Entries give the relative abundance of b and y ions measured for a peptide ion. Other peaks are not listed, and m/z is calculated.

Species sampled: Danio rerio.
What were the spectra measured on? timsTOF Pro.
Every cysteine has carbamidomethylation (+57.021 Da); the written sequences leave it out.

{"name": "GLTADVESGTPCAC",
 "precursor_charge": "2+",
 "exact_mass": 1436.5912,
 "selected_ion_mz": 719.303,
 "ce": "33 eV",
 "Mz": [250.086, 272.160, 410.116, 458.225, 507.169, 557.293, 608.217, 665.238, 686.336, 752.270, 773.368, 830.389, 881.313, 931.437],
 "i": [32.6, 50.0, 45.7, 48.9, 100.0, 32.6, 22.8, 73.9, 27.2, 40.2, 38.0, 9.8, 28.3, 26.1],
 "label": ["y2", "b3", "y3", "b5", "y4", "b6", "y5", "y6", "b7", "y7", "b8", "b9", "y8", "b10"]}

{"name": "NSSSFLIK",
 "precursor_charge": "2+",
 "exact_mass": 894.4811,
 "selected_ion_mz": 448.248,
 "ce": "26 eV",
 "Mz": [260.197, 289.114, 373.281, 520.349, 607.381, 636.299, 694.413, 781.445],
 "i": [58.3, 26.6, 100.0, 81.0, 57.0, 39.2, 62.0, 49.4],
 "label": ["y2", "b3", "y3", "y4", "y5", "b6", "y6", "y7"]}

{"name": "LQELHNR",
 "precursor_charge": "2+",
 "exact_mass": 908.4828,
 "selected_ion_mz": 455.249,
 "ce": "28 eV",
 "Mz": [242.150, 289.162, 371.193, 426.221, 539.305, 621.336, 668.347, 796.406],
 "i": [7.5, 17.5, 9.0, 41.0, 44.9, 4.1, 100.0, 29.7],
 "label": ["b2", "y2", "b3", "y3", "y4", "b5", "y5", "y6"]}

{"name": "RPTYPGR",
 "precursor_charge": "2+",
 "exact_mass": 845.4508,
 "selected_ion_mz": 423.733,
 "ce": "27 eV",
 "Mz": [329.193, 355.209, 492.257, 518.272, 593.304, 615.325, 672.346, 690.357],
 "i": [70.7, 77.6, 41.4, 77.6, 100.0, 22.4, 74.1, 75.9],
 "label": ["y3", "b3", "y4", "b4", "y5", "b5", "b6", "y6"]}

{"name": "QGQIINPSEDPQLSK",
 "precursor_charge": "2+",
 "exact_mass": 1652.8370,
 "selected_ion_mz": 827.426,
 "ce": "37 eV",
 "Mz": [234.145, 314.146, 347.229, 427.230, 540.314, 572.340, 654.357, 687.367, 751.410, 816.410, 903.442, 967.484, 1000.495, 1114.537, 1179.564, 1227.622, 1307.623, 1340.706],
 "i": [91.3, 68.8, 22.5, 91.3, 88.8, 100.0, 66.3, 28.8, 13.7, 26.2, 46.2, 43.8, 46.2, 47.5, 12.5, 32.5, 25.0, 12.5],
 "label": ["y2", "b3", "y3", "b4", "b5", "y5", "b6", "y6", "b7", "y7", "y8", "b9", "y9", "y10", "b11", "y11", "b12", "y12"]}

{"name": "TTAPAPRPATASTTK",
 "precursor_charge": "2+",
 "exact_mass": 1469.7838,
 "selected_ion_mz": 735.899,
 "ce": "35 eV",
 "Mz": [248.160, 349.208, 436.240, 442.230, 507.277, 608.325, 695.383, 776.415, 932.516, 964.521, 1035.558, 1100.606, 1197.659],
 "i": [84.2, 66.7, 73.7, 91.2, 42.1, 100.0, 79.0, 35.1, 49.1, 54.4, 40.4, 19.3, 15.8],
 "label": ["y2", "y3", "y4", "b5", "y5", "y6", "b7", "y8", "y9", "b10", "b11", "y11", "y12"]}

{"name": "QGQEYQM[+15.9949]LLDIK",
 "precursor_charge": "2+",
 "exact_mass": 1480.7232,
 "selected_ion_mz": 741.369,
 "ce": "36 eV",
 "Mz": [260.197, 314.146, 375.224, 443.188, 488.308, 601.392, 606.252, 748.427, 876.486, 881.346, 994.430, 1039.549, 1107.514, 1168.592],
 "i": [55.6, 48.1, 95.1, 60.5, 74.1, 100.0, 38.3, 66.7, 45.7, 14.8, 50.6, 27.1, 16.1, 12.3],
 "label": ["y2", "b3", "y3", "b4", "y4", "y5", "b5", "y6", "y7", "b7", "b8", "y8", "b9", "y9"]}

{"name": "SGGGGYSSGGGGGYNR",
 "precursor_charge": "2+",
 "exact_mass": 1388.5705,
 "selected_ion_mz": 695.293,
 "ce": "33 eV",
 "Mz": [259.104, 289.162, 316.125, 452.225, 479.188, 509.247, 566.221, 566.268, 623.290, 653.253, 680.311, 737.333, 767.295, 824.317, 824.365, 881.338, 911.397, 1074.460, 1131.481, 1188.503, 1215.466, 1245.524],
 "i": [39.4, 18.1, 53.8, 8.8, 44.4, 69.4, 100.0, 6.9, 40.6, 18.8, 16.9, 24.4, 33.7, 33.1, 68.8, 22.5, 53.8, 30.0, 14.4, 13.7, 8.8, 21.3],
 "label": ["b4", "y2", "b5", "y3", "b6", "y4", "b7", "y5", "y6", "b8", "y7", "y8", "b10", "b11", "y9", "b12", "y10", "y11", "y12", "y13", "b15", "y14"]}

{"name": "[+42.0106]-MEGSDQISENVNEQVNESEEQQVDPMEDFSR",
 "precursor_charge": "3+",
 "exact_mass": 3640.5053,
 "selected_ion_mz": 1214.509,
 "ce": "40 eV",
 "Mz": [262.151, 360.122, 409.219, 447.154, 498.708, 524.246, 562.181, 653.289, 676.301, 690.240, 784.329, 803.324, 805.344, 848.860, 881.382, 890.356, 970.402, 996.409, 1019.399, 1019.937, 1083.966, 1133.442, 1148.487, 1205.509, 1223.536, 1232.510, 1312.064, 1376.586, 1420.102, 1476.644],
 "i": [56.9, 54.2, 12.5, 72.2, 34.7, 61.1, 13.9, 40.3, 62.5, 12.5, 69.4, 98.6, 30.6, 100.0, 51.4, 33.3, 44.4, 41.7, 12.5, 18.1, 38.9, 40.3, 59.7, 31.9, 13.9, 27.8, 52.8, 55.6, 45.8, 13.9],
 "label": ["y2", "b3", "y3", "b4", "y8++", "y4", "b5", "y5", "y11++", "b6", "y6", "b7", "y13++", "y14++", "y7", "b8", "y16++", "y8", "b9", "y17++", "y18++", "b10", "y19++", "y20++", "y10", "b11", "y22++", "y23++", "y24++", "y25++"]}

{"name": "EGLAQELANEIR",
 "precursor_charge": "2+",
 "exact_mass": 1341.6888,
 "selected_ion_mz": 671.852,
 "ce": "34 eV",
 "Mz": [288.203, 300.155, 371.193, 417.246, 531.289, 602.326, 628.294, 715.410, 844.452, 1043.548],
 "i": [79.3, 17.2, 58.6, 68.9, 100.0, 79.3, 34.5, 31.0, 41.4, 39.6],
 "label": ["y2", "b3", "b4", "y3", "y4", "y5", "b6", "y6", "y7", "y9"]}

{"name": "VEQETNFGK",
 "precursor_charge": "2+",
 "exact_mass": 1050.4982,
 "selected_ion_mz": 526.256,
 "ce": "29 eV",
 "Mz": [351.203, 357.177, 465.246, 566.293, 695.336, 823.394, 952.437],
 "i": [39.4, 24.5, 44.7, 100.0, 47.9, 37.2, 43.6],
 "label": ["y3", "b3", "y4", "y5", "y6", "y7", "y8"]}

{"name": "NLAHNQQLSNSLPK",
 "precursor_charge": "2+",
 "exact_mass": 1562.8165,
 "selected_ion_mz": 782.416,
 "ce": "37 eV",
 "Mz": [228.134, 244.166, 299.171, 357.250, 436.230, 444.282, 550.273, 558.325, 645.357, 678.332, 758.441, 806.390, 886.499, 919.474, 1014.558, 1120.549, 1128.601, 1207.581, 1320.666],
 "i": [16.1, 80.7, 40.3, 41.9, 38.7, 51.6, 54.8, 17.7, 79.1, 43.6, 14.5, 45.2, 16.1, 37.1, 45.2, 14.5, 100.0, 59.7, 16.1],
 "label": ["b2", "y2", "b3", "y3", "b4", "y4", "b5", "y5", "y6", "b6", "y7", "b7", "y8", "b8", "y9", "b10", "y10", "b11", "b12"]}